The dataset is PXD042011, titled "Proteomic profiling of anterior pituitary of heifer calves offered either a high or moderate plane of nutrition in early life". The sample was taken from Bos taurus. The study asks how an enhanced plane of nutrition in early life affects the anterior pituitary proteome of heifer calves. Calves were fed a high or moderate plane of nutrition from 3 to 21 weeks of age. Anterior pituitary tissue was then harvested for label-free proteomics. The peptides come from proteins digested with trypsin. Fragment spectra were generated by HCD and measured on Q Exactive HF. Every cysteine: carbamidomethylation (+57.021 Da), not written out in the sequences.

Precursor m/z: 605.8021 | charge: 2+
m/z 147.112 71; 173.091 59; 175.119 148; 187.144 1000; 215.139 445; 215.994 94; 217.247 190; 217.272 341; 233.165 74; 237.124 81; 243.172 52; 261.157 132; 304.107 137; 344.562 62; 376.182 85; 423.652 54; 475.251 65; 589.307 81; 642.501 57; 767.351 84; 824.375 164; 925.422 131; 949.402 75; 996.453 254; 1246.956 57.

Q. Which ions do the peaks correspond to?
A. {"147.11": "y(1)", "173.09": "internal AT", "187.14": "a(2)", "215.14": "b(2)", "261.16": "y(3)", "376.18": "y(4)", "475.25": "y(5)", "589.31": "b(6)-H2O", "767.35": "y(7)", "824.38": "y(8)", "925.42": "y(9)", "996.45": "y(10)"}

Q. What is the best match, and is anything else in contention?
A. TLATGYEVDGGK
Confidence in the match: very strong
Runners-up: -

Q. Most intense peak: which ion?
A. That peak, m/z 187.144, is a(2): the first 2 residues (TL), charge 1+, minus CO.

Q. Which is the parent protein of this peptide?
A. Dmx like 2 (DMXL2, F1MWB8), residues 2056 to 2067.